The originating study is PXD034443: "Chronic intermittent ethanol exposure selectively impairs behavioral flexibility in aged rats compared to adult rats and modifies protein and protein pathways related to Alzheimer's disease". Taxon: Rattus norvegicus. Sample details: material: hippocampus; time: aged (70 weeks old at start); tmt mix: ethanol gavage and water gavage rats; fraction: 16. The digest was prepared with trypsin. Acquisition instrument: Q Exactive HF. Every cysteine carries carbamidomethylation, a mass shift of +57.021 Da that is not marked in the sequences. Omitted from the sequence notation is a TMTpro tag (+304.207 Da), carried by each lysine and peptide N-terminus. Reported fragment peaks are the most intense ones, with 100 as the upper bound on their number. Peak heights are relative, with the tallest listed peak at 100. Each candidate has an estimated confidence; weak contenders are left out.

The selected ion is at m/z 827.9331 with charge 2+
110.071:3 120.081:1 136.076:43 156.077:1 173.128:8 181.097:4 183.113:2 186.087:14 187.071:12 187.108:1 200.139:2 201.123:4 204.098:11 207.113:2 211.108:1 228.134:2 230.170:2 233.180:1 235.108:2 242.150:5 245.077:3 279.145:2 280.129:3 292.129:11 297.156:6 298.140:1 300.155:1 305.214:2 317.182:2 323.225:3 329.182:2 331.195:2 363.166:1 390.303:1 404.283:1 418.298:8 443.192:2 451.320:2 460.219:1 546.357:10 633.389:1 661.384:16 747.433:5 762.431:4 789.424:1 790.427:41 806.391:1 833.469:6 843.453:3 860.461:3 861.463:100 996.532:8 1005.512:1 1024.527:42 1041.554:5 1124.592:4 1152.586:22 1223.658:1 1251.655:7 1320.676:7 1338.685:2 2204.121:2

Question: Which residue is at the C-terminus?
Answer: G = glycine.

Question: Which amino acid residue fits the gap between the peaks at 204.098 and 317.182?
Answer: Observed 113.084, residue mass 113.084, matched to leucine or isoleucine (L/I).

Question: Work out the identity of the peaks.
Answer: y2 (204.098), y3 (317.182), b1 (418.298), b2 (546.357), b3 (661.384), b4 (790.427), b5 (861.463), b6 (1024.527), b7 (1152.586), b8 (1251.655), b9 (1338.685), y2-H2O (186.087), y2-NH3 (187.071), y3-NH3 (300.155), b5-H2O (843.453), b9-H2O (1320.676), a1 (390.303), a3 (633.389), a4 (762.431), a5 (833.469), a6 (996.532), a7 (1124.592), a8 (1223.658), int. SL-CO (173.128), int. SL-H2O (183.113), int. VS (187.108), int. QV-CO (200.139), int. SL (201.123), int. AY-CO (207.113), int. QV (228.134), int. AY (235.108), int. LQ (242.150), int. DE (245.077), int. YQ (292.129), int. SLQ (329.182), int. AYQ (363.166), imm. Y (136.076), intact tag (305.214)

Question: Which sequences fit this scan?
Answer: LQDEAYQVSLQG (secure, 99%)

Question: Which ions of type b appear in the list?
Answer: b1, b2, b3, b4, b5, b6, b7, b8 and b9.

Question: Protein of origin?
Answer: Dystrobrevin (Dtna, A0A8I5ZQM2), residues 735 to 746.

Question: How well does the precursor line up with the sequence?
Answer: m/z calculated: 827.9340. Resulting error: -1.1 ppm.